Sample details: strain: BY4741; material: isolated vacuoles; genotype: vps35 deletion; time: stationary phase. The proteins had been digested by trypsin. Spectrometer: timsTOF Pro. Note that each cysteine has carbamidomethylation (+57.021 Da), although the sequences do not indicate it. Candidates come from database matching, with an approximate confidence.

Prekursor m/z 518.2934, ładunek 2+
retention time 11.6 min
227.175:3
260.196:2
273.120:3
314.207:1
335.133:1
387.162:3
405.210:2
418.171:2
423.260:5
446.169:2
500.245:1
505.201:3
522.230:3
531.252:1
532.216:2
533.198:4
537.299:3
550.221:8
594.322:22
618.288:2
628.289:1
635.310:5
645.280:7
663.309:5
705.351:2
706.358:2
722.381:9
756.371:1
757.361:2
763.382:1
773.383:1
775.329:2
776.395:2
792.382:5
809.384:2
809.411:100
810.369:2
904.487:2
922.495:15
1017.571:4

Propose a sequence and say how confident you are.
IISQGNYLK (99%)

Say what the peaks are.
809.41: y7 | 594.32: y5 | 922.50: y8 | 722.38: y6 | 423.26: y3 | 792.38: y7-17 | 537.30: y4 | 387.16: SQGN internal | 227.18: b2 | 273.12: SQG internal | 904.49: y8-18 | 260.20: y2 | 405.21: y7^2+ | 705.35: y6-17 | 776.40: b7 | 335.13: GNY internal | 314.21: b3

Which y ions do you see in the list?
y2, y3, y4, y5, y6, y7 and y8.

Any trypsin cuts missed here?
None.

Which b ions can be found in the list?
b2, b3 and b7.

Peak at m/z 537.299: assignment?
It is y4 at m/z 537.299: the last 4 residues (NYLK), charge 1+.